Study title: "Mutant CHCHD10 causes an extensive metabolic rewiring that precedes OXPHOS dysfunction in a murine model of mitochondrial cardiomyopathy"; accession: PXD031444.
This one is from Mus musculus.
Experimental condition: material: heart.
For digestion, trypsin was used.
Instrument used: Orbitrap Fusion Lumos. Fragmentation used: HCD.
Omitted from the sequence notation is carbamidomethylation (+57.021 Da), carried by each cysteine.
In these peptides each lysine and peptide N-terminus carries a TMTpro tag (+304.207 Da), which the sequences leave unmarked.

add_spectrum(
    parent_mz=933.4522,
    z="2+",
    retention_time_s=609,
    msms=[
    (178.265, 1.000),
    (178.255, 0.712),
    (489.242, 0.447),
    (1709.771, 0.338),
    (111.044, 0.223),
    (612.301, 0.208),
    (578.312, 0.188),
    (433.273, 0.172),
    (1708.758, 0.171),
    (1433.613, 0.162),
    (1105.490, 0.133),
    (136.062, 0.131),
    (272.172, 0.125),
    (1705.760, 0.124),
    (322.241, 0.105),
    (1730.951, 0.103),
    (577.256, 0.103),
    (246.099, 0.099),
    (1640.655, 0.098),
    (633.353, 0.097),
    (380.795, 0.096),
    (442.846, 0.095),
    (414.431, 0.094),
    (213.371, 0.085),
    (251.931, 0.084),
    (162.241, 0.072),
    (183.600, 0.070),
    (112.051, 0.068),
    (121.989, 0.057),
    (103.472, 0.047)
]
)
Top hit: QAEQSSAAGQDGEAGR (90%)
Precursor mass error: +3.4 ppm | Share of listed intensity explained: 18% | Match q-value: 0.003 | Measured neutral mass: 1864.890 Da
Peak identities: 433.273 b1 | 489.242 y5 | 633.353 b3 | 1105.490 y12 | 1433.613 y15